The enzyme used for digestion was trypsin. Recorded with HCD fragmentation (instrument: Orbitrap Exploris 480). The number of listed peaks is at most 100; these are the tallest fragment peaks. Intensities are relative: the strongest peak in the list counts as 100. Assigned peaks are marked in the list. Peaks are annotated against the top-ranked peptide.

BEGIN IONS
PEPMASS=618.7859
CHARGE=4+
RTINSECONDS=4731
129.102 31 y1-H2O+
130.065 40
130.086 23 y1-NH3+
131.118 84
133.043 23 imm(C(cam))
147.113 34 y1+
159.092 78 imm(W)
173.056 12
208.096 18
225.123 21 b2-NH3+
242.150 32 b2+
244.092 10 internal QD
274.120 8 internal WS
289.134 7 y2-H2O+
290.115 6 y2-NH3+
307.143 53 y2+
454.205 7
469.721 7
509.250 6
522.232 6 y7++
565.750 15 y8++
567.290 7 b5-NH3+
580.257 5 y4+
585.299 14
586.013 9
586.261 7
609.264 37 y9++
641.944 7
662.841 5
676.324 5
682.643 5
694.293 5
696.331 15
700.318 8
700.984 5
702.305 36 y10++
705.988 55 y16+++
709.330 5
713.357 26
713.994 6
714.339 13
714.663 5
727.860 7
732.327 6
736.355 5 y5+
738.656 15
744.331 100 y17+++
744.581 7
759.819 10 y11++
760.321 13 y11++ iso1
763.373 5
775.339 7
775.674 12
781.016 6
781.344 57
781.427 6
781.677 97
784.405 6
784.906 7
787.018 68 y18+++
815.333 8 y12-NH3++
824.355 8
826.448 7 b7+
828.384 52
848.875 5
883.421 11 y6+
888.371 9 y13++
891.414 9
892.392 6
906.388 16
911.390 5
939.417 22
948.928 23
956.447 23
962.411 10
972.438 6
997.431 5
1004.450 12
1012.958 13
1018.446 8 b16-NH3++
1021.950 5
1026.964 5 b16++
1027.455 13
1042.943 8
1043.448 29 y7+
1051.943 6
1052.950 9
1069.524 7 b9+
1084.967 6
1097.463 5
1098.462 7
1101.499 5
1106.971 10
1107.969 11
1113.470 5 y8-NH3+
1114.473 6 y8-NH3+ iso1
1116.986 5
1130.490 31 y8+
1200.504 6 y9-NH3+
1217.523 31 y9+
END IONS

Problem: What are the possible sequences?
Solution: LQDARLEQDWSSC[Carbamidomethyl]FRC[Carbamidomethyl]IC[Carbamidomethyl]K
Confidence: 99%

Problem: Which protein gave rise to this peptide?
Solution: BMP-binding endothelial regulator protein (LOC113504659, A0A7E5WRU1), residues 45 to 63 (not unique: other genes encoding it, 1).